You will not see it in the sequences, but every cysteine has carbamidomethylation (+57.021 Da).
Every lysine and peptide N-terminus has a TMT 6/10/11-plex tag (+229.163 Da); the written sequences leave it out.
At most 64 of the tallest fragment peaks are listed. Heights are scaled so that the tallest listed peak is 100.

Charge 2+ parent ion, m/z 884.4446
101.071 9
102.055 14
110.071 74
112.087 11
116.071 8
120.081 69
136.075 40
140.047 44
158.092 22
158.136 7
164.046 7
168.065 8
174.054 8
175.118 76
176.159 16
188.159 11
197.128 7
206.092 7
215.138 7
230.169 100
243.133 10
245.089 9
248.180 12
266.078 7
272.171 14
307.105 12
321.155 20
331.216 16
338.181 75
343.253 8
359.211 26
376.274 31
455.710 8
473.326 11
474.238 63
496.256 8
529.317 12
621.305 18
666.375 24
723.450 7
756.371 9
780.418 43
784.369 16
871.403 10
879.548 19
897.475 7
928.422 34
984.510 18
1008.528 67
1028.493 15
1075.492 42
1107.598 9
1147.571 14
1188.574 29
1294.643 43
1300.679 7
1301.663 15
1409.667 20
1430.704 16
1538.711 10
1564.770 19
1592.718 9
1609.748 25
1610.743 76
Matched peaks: 102.055 (immonium E); 112.087 (immonium R-17); 120.081 (immonium F); 136.075 (immonium Y); 158.092 (y1-17); 175.118 (y1); 215.138 (internal-LE-28); 230.169 (tag ion); 243.133 (internal-LE); 321.155 (y2-17); 331.216 (a1); 338.181 (y2); 359.211 (b1); 474.238 (b2); 621.305 (b3); 756.371 (a4); 784.369 (b4); 871.403 (b5); 897.475 (y7); 928.422 (b6); 984.510 (y8); 1075.492 (b7); 1147.571 (y9); 1188.574 (b8); 1294.643 (y10); 1301.663 (b9); 1409.667 (y11); 1430.704 (b10)
Possible identities:
1. EDFYSGFLLEYR | 0.99
Elemental formula: C81[13C]4H119N16[15N]O24 | Calculated monoisotopic mass: 1766.8718 Da | Explained intensity: 56% | Cleavages seen: 11 of 11 | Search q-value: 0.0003 | Protein match: Uncharacterized protein (NEMVEDRAFT_v1g245497, A7SIK0) | Residues: 430-441 | Organism: Nematostella vectensis | Measured neutral mass: 1766.875 Da | Order taken from the database: none

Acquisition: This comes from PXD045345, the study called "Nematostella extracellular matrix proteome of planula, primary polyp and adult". The sample comes from Nematostella vectensis. Recorded for this sample: material: decellularized mesoglea (extracellular matrix). The sample was digested using trypsin. Instrument = Q Exactive.